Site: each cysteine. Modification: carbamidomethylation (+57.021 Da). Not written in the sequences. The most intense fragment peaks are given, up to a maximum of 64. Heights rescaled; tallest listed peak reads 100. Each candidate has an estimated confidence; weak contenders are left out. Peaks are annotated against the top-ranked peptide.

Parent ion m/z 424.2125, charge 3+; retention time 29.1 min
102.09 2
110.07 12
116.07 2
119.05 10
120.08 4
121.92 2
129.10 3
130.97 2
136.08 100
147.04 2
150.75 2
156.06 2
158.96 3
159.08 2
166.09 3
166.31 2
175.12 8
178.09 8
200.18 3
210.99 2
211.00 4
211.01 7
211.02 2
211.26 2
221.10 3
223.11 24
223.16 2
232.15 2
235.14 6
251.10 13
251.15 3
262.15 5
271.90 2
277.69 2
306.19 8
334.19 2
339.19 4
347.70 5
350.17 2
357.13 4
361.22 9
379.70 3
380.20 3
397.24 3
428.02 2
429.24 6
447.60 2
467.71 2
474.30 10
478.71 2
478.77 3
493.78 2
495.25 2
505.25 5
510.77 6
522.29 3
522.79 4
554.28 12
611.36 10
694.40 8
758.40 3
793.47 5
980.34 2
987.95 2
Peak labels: immonium Y = 136.08; a2 = 223.11; b2 = 251.10; y9++ = 554.28; immonium H = 110.07; y4 = 474.30; y5 = 611.36; y3 = 361.22; y5++ = 306.19; y1 = 175.12; y6-CH4SO = 694.40; y7++ = 429.24; y8++ = 510.77; y6-CH4SO++ = 347.70; y2 = 262.15; y7-CH4SO = 793.47; y6 = 758.40; y8-CH4SO++ = 478.77; y7-CH4SO++ = 397.24; y9-CH4SO++ = 522.29; internal HL = 251.15; y6++ = 379.70; internal HL-CO = 223.16; internal SYV = 350.17
Leading candidate: YSYVM[+15.9949]HLVSR
Estimated confidence: almost certain
Mods: oxidation on M5; Precursor mass error: -1.5 ppm; Cleavages seen: 9 of 9; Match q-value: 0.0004; Protein: Anthranilate synthase component 1 (trpE, P00895); Location: 393-402; Neutral mass: 1269.616 Da; Order taken from the database: none

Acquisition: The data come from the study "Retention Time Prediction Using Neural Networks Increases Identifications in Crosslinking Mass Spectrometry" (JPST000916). Organism of origin: Escherichia coli. Experimental condition: strain: K-12 BW25113; material: cell lysate (soluble high molecular weight proteome); treatment: crosslinked with disuccinimidyl suberate; extract: SEC fractions pooled, SCX and hSAX fractionation; fraction: SCX 18, hSAX 10. Protein cleavage by trypsin. Spectra were acquired on Q Exactive.